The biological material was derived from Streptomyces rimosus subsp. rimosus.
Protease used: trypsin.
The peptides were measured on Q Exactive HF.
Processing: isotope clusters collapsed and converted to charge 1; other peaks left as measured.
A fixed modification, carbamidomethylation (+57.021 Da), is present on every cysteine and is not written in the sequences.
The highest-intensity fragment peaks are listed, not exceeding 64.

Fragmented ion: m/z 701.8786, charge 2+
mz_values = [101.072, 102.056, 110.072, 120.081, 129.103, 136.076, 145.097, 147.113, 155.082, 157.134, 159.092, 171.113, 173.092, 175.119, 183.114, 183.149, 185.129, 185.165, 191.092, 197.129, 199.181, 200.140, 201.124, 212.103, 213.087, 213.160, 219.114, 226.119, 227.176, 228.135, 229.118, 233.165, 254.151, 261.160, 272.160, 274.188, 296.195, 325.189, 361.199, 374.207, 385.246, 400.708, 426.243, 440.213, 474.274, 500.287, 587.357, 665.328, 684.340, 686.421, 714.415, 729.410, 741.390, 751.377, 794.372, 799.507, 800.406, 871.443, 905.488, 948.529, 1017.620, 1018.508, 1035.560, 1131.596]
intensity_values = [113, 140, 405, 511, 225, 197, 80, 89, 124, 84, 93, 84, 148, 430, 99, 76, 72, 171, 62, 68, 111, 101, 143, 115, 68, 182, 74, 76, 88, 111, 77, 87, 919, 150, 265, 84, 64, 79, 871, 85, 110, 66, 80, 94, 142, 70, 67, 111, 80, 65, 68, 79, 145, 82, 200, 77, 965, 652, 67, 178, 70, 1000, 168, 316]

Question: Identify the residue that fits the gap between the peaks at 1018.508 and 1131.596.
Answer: Gap: 113.088 | Match: leucine or isoleucine (L/I) | Residue mass: 113.084

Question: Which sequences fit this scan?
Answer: ATVLFAPNIDWR
Certainty: 99%

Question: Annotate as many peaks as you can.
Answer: immonium F 120.081, a2 145.097, b2-H2O 155.082, immonium W 159.092, b2 173.092, y1 175.119, internal-TV-H2O 183.114, internal-VL-CO 185.165, internal-NI-CO 200.140, internal-TV 201.124, internal-PN 212.103, internal-VL 213.160, internal-FA 219.114, internal-NI 228.135, internal-ID 229.118, internal-LF-CO 233.165, b3-H2O 254.151, internal-LF 261.160, b3 272.160, internal-PNI 325.189, y2 361.199, b4 385.246, y6^2+ 400.708, internal-PNID 440.213, y6 800.406, y7 871.443, y8 1018.508, y9 1131.596

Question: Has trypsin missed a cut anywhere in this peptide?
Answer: No.

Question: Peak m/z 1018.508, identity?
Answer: m/z 1018.508 is due to y8, that is, the last 8 residues (FAPNIDWR), charge 1+.

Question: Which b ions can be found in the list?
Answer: b2, b3 and b4.